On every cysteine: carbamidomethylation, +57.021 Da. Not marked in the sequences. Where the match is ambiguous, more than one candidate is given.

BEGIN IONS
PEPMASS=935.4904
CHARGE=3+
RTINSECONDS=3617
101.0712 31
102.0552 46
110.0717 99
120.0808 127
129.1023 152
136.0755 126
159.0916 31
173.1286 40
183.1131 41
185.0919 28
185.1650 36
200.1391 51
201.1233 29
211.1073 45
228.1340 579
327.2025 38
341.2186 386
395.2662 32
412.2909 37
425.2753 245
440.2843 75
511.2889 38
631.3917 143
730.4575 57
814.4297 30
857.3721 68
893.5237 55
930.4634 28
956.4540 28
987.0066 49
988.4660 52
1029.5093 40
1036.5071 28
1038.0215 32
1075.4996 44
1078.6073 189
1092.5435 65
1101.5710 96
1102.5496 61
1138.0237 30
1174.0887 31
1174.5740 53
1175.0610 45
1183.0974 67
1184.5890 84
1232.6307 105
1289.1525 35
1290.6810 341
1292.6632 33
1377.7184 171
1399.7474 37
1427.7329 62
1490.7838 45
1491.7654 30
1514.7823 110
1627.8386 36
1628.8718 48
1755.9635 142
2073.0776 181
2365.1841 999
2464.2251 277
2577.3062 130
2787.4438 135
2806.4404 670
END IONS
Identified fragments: y5 (631.39); y6 +V (730.46); y7 +Y (893.52); y8 2+ +Q (511.29); y9 +G (1078.61); y11 +PD (1290.68); y12 +S (1377.72); y13 +L (1490.78); y14 +H (1627.84); y14 2+ (814.43); y15 +K (1755.96); y18 +TTD (2073.08); y19 2+ +E (1101.57); y20 +Y (2365.18); y20 2+ (1183.10); y21 +V (2464.23); y21 2+ (1232.63); y22 +L (2577.31); y22 2+ (1289.15); b2 +LN (228.13); b3 +L (341.22); b4 +V (440.28); b12 (1427.73); b13 +S (1514.78); b18 2+ (1038.02); y19-H2O 2+ (1092.54); y20-H2O 2+ (1174.09); y20-NH3 2+ (1174.57); b2-NH3 (211.11); b18-NH3 2+ (1029.51); a2 (200.14); a4 (412.29); a12 (1399.75); int LS-CO (173.13); int LS-H2O (183.11); int SP (185.09); int LS (201.12); int NLV (327.20); imm Q (101.07); imm E (102.06); imm H (110.07); imm F (120.08); imm Y (136.08)
Peptide call: LNLVYETTDKHLSPDGQYVPRIVF
Est. probability: 99%
Other candidates: none close
Molecular formula: C129H198N32O38 | Monoisotopic mass: 2803.4545 Da | Precursor error: -1.8 ppm | Intensity explained: 73% | Bonds covered: 15 of 23 | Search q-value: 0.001 | Source protein: Anterior gradient protein 2 homolog (Agr2, O88312) | Position in protein: 107-130 | Protein's organism: Mus musculus | Observed mass: 2803.449 Da

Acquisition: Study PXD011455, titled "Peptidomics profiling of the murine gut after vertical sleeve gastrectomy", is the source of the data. The sample was prepared from Mus musculus. Proteolytic digestion was not part of the sample preparation. Instrument used: Q Exactive.